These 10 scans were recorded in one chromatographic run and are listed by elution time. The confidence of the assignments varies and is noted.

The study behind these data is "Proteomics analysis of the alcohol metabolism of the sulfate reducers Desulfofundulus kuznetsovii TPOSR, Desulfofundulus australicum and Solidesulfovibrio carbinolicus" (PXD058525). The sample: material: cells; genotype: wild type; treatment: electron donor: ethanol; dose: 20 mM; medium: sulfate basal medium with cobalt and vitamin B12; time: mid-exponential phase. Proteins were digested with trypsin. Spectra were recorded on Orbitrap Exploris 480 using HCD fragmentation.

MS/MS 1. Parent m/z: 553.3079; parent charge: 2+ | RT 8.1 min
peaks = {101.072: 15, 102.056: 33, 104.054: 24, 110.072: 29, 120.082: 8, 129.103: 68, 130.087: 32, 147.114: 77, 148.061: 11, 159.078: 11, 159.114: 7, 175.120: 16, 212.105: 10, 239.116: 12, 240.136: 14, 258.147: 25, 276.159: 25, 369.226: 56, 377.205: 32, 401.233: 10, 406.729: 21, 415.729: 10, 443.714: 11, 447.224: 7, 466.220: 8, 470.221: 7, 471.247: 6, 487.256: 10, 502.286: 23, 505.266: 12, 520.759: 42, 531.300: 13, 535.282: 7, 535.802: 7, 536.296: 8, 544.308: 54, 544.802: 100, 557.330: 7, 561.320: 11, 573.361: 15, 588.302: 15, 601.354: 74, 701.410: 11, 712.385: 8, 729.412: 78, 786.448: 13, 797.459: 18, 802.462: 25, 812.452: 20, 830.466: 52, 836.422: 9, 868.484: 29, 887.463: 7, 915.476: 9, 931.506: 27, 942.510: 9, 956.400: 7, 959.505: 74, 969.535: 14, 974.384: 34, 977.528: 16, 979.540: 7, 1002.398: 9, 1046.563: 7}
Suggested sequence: RIMTVQTEK
Conf.: 0.99
Mods: none | Matched intensity: 65% | Neutral mass: 1104.601 Da
Peak annotations: {"147.114": "y(1)", "276.159": "y(2)", "377.205": "y(3)", "505.266": "y(4)", "836.422": "y(7)", "401.233": "b(3)", "502.286": "b(4)", "601.354": "b(5)", "729.412": "b(6)", "830.466": "b(7)", "415.729": "b(7)++", "959.505": "b(8)", "129.103": "y(1)-H2O", "130.087": "y(1)-NH3", "258.147": "y(2)-H2O", "487.256": "y(4)-H2O", "931.506": "y(8)-H2O", "712.385": "b(6)-NH3", "812.452": "b(7)-H2O", "406.729": "b(7)-H2O++", "471.247": "b(8)-H2O++", "573.361": "a(5)", "802.462": "a(7)", "544.308": "prec-H2O++", "544.802": "prec-NH3++", "101.072": "imm(Q)", "102.056": "imm(E)", "104.054": "imm(M)"}

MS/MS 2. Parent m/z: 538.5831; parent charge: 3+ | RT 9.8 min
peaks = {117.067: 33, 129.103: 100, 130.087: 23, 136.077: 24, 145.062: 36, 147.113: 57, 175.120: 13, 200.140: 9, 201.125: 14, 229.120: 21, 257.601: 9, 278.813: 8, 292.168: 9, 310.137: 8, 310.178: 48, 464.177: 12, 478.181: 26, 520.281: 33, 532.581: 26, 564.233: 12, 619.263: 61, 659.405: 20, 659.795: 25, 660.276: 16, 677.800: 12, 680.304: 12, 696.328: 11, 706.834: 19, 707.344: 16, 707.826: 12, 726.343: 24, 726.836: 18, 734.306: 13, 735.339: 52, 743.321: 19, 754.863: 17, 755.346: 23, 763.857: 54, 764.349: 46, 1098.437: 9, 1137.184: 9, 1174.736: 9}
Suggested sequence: SGGSIGNNTEPGKVMK, carrying a calcium ion in place of two protons (+37.947 Da) at an undetermined site
Conf.: 0.40
Alternatives: none of these, probability 0.60
Neutral mass: 1612.727 Da
Peak annotations: {"147.113": "y(1)", "659.405": "y(6)", "706.834": "y(13)++", "735.339": "y(14)++", "763.857": "y(15)++", "145.062": "b(2)", "619.263": "b(13)++", "129.103": "y(1)-H2O", "130.087": "y(1)-NH3", "726.343": "y(14)-H2O++", "726.836": "y(14)-NH3++", "755.346": "y(15)-NH3++", "659.795": "b(14)-H2O++", "660.276": "b(14)-NH3++", "117.067": "a(2)", "532.581": "prec-H2O+++", "201.125": "SI internal"}

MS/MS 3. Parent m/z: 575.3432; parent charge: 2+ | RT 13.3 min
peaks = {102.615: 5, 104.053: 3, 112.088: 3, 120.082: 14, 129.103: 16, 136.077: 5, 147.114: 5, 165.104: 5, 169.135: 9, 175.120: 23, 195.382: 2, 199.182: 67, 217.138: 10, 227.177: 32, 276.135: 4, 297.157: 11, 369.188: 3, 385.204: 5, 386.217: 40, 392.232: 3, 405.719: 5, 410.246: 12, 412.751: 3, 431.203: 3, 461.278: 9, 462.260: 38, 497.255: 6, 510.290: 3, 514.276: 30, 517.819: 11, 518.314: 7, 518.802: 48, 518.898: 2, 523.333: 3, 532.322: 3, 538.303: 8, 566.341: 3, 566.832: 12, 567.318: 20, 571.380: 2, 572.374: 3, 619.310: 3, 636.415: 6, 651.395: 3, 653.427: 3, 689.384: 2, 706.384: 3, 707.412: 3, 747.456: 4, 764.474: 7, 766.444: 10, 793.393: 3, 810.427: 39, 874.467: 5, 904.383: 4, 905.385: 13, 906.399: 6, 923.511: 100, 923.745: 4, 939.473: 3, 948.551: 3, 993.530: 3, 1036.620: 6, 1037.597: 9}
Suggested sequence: LLLD(-h2o)AKQPNR
Conf.: 0.85
Alternatives: none of these, probability 0.15
Mods: dehydration on D4 | Matched intensity: 66% | Neutral mass: 1148.672 Da
Peak annotations: {"175.120": "y(1)", "386.217": "y(3)", "514.276": "y(4)", "810.427": "y(7)", "405.719": "y(7)++", "923.511": "y(8)", "462.260": "y(8)++", "518.802": "y(9)++", "227.177": "b(2)", "636.415": "b(6)", "764.474": "b(7)", "369.188": "y(3)-NH3", "497.255": "y(4)-NH3", "793.393": "y(7)-NH3", "510.290": "y(9)-NH3++", "199.182": "a(2)", "566.341": "prec-H2O++", "566.832": "prec-NH3++", "297.157": "D(-h2o)AK internal", "410.246": "LD(-h2o)AK internal", "112.088": "imm(R-NH3)"}

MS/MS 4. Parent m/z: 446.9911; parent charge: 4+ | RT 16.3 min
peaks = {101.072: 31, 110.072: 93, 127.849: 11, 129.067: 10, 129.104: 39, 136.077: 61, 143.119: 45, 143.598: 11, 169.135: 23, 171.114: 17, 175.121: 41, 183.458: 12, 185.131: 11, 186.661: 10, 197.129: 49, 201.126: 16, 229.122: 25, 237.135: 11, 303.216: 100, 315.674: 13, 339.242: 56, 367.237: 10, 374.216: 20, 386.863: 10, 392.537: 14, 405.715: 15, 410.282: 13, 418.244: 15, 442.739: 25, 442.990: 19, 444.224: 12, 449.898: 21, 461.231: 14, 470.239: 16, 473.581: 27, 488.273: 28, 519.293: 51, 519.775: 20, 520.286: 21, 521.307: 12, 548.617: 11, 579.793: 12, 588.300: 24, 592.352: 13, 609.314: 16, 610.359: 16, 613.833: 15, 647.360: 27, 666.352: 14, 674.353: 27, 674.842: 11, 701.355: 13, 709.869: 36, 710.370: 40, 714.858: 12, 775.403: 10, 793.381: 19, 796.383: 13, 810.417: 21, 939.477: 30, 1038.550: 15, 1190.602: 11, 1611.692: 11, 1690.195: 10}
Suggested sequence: GIT(-h2o)IATAHVEYQTDKR
Conf.: 0.85
Alternatives: none of these, probability 0.15
Mods: dehydration on T3 | Matched intensity: 82% | Neutral mass: 1783.935 Da
Peak annotations: {"175.121": "y(1)", "303.216": "y(2)", "418.244": "y(3)", "519.293": "y(4)", "647.360": "y(5)", "810.417": "y(6)", "405.715": "y(6)++", "939.477": "y(7)", "470.239": "y(7)++", "1038.550": "y(8)", "519.775": "y(8)++", "588.300": "y(9)++", "392.537": "y(9)+++", "674.353": "y(11)++", "449.898": "y(11)+++", "709.869": "y(12)++", "473.581": "y(12)+++", "171.114": "b(2)", "367.237": "b(4)", "610.359": "b(7)", "374.216": "b(8)++", "488.273": "b(10)++", "143.598": "y(2)-NH3++", "315.674": "y(5)-NH3++", "793.381": "y(6)-NH3", "461.231": "y(7)-H2O++", "579.793": "y(9)-NH3++", "701.355": "y(12)-NH3++", "521.307": "b(6)-H2O", "592.352": "b(7)-H2O", "143.119": "a(2)", "339.242": "a(4)", "442.739": "prec-NH3++++", "169.135": "IT(-h2o)-CO internal", "185.131": "IA internal", "197.129": "IT(-h2o) internal", "201.126": "VE-CO internal", "229.122": "VE internal", "237.135": "HV internal", "101.072": "imm(Q)", "110.072": "imm(H)", "136.077": "imm(Y)", "442.990": "prec-NH3++++ isotope", "710.370": "y(12)++ isotope"}

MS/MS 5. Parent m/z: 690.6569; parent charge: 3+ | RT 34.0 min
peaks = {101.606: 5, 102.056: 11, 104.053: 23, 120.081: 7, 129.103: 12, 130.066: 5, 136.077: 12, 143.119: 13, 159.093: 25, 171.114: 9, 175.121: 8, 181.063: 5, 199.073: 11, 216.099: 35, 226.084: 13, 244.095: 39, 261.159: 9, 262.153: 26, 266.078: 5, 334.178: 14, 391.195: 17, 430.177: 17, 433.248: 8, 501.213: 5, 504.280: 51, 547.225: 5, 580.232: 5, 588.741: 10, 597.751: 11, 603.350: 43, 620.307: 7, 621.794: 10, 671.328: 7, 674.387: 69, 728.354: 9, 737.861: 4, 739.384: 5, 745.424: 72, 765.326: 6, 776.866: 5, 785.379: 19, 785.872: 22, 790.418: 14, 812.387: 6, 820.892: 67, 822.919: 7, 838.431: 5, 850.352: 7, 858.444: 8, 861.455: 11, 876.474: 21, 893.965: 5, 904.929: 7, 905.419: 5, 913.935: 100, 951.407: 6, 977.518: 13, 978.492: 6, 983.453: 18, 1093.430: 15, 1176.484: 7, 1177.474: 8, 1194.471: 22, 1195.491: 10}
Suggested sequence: NEWANNVGGETMAAVIESR with a sodium ion in place of a proton (+21.982 Da); the site is not settled
Conf.: 0.90
Neutral mass: 2068.949 Da
Peak annotations: {"175.121": "y(1)", "262.153": "y(2)", "391.195": "y(3)", "504.280": "y(4)", "603.350": "y(5)", "674.387": "y(6)", "745.424": "y(7)", "876.474": "y(8)", "977.518": "y(9)", "621.794": "y(12)++", "671.328": "y(13)++", "728.354": "y(14)++", "785.379": "y(15)++", "820.892": "y(16)++", "913.935": "y(17)++", "244.095": "b(2)", "430.177": "b(3)", "501.213": "b(4)", "1093.430": "b(10)", "1194.471": "b(11)", "858.444": "y(8)-H2O", "776.866": "y(15)-NH3++", "812.387": "y(16)-NH3++", "904.929": "y(17)-H2O++", "905.419": "y(17)-NH3++", "226.084": "b(2)-H2O", "1176.484": "b(11)-H2O", "1177.474": "b(11)-NH3", "216.099": "a(2)", "143.119": "AV-CO internal", "171.114": "AV internal", "266.078": "GGE(na) internal", "102.056": "imm(E)", "104.053": "imm(M)", "159.093": "imm(W)"}

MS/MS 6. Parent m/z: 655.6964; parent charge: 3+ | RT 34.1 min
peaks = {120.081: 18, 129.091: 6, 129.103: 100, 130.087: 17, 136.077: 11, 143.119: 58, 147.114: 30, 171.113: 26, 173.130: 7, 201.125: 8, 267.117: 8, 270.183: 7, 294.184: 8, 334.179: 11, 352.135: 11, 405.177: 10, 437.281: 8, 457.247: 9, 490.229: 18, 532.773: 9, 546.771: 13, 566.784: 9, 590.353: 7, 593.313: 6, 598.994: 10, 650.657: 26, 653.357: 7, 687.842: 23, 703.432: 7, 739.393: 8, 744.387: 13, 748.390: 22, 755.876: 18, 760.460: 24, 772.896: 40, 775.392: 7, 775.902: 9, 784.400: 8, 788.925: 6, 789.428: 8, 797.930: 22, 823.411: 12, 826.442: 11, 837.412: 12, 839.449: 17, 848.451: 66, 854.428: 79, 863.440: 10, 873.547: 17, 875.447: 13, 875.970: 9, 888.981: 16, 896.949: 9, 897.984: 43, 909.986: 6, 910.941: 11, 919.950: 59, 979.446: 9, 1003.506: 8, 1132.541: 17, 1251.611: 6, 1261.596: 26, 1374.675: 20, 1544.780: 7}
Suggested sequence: GIVTVGDEVAIIGIKDTVK and a calcium ion in place of two protons (+37.947 Da), position not fixed by the fragments
Conf.: 0.90
Neutral mass: 1964.067 Da
Peak annotations: {"147.114": "y(1)", "590.353": "y(5)", "703.432": "y(6)", "760.460": "y(7)", "873.547": "y(8)", "437.281": "y(8)++", "748.390": "y(14)++", "797.930": "y(15)++", "848.451": "y(16)++", "897.984": "y(17)++", "598.994": "y(17)+++", "171.113": "b(2)", "270.183": "b(3)", "979.446": "b(10)", "909.986": "b(18)++", "129.103": "y(1)-H2O", "130.087": "y(1)-NH3", "653.357": "y(12)-H2O++", "739.393": "y(14)-H2O++", "788.925": "y(15)-H2O++", "839.449": "y(16)-H2O++", "888.981": "y(17)-H2O++", "143.119": "a(2)", "789.428": "y(15)-H2O++ isotope"}

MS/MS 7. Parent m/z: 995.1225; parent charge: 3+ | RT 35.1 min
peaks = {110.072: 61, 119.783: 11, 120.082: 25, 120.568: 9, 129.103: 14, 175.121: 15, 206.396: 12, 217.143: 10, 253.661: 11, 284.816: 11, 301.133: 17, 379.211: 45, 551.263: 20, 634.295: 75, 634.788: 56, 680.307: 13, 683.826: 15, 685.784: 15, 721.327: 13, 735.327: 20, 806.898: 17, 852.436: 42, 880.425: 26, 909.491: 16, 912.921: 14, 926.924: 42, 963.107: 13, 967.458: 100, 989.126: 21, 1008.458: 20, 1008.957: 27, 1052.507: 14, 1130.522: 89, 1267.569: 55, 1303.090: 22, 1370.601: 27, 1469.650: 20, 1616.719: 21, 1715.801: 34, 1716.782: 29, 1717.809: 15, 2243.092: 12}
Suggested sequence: GYGFIMREGEDDVFVHYSSIEGDGFR as its M+1 isotope
Conf.: 0.90
Mods: none | Matched intensity: 69% | Neutral mass: 2982.346 Da (M+1 peak)
Peak annotations: {"175.121": "y(1)", "379.211": "y(3)", "551.263": "y(5)", "680.307": "y(6)", "880.425": "y(8)", "967.458": "y(9)", "1130.522": "y(10)", "1267.569": "y(11)", "634.295": "y(11)++", "683.826": "y(12)++", "806.898": "y(14)++", "1469.650": "b(13)", "735.327": "b(13)++", "1616.719": "b(14)", "1715.801": "b(15)", "926.924": "b(16)++", "1008.458": "b(17)++", "912.921": "y(16)-H2O++", "989.126": "prec-NH3+++", "301.133": "HY internal", "110.072": "imm(H)", "120.082": "imm(F)", "1008.957": "b(17)++ isotope"}

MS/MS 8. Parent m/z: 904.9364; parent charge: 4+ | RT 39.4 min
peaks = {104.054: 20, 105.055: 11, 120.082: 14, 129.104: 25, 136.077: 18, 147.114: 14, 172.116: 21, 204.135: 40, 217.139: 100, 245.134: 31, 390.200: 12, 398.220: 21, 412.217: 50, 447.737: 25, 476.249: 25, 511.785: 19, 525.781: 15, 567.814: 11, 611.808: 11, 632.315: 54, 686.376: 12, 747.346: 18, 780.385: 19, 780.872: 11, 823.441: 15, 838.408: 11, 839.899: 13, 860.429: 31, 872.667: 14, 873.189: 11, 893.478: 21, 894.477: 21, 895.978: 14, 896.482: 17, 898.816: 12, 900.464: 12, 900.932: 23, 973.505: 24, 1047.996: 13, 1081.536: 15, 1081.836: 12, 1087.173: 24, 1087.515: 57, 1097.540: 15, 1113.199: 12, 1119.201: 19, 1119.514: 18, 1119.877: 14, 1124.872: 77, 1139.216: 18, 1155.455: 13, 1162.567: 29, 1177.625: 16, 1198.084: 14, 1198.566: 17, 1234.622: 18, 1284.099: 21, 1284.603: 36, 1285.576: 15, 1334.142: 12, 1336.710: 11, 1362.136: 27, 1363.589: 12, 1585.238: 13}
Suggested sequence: unidentified
Neutral mass: 3615.716 Da

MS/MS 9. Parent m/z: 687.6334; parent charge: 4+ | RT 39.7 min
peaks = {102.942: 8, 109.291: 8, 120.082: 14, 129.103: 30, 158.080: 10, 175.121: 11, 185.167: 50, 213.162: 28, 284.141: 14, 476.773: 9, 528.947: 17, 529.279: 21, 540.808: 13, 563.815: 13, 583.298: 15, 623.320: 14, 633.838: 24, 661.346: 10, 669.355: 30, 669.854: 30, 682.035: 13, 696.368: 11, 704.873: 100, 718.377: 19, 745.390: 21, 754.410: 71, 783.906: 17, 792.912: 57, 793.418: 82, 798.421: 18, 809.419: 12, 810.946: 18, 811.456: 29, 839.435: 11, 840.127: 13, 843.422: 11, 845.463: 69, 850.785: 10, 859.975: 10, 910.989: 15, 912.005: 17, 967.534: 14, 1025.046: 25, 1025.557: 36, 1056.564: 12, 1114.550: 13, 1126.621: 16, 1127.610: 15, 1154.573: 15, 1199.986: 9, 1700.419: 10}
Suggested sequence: LVAATNKDLEALVAAGEFRNDLLFR as its M+1 isotope
Conf.: 0.90
Mods: none | Matched intensity: 53% | Neutral mass: 2746.504 Da (M+1 peak)
Peak annotations: {"175.121": "y(1)", "540.808": "y(8)++", "633.838": "y(10)++", "669.355": "y(11)++", "704.873": "y(12)++", "754.410": "y(13)++", "810.946": "y(14)++", "910.989": "y(16)++", "967.534": "y(17)++", "1025.046": "y(18)++", "845.463": "y(23)+++", "213.162": "b(2)", "1126.621": "b(11)", "563.815": "b(11)++", "696.368": "y(12)-NH3++", "745.390": "y(13)-H2O++", "185.167": "a(2)", "120.082": "imm(F)", "669.854": "y(11)++ isotope", "1025.557": "y(18)++ isotope"}

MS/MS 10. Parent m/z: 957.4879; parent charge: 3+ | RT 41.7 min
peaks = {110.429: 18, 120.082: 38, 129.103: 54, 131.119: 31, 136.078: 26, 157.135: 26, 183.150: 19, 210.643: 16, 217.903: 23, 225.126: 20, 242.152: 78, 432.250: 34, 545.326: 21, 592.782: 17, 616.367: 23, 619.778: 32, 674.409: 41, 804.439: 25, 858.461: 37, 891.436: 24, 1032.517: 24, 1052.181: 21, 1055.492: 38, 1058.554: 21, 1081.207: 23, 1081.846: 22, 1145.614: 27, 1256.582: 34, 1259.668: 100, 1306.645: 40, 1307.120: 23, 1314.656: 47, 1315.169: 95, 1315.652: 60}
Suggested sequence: IQPGEKGGDWLDNSINSSINQAIDGLK as its M+1 isotope
Conf.: 0.90
Mods: none | Matched intensity: 46% | Neutral mass: 2869.442 Da (M+1 peak)
Peak annotations: {"432.250": "y(4)", "545.326": "y(5)", "616.367": "y(6)", "858.461": "y(8)", "1145.614": "y(11)", "1259.668": "y(12)", "1314.656": "y(25)++", "242.152": "b(2)", "129.103": "y(1)-H2O", "225.126": "b(2)-NH3", "1315.169": "y(25)++ isotope"}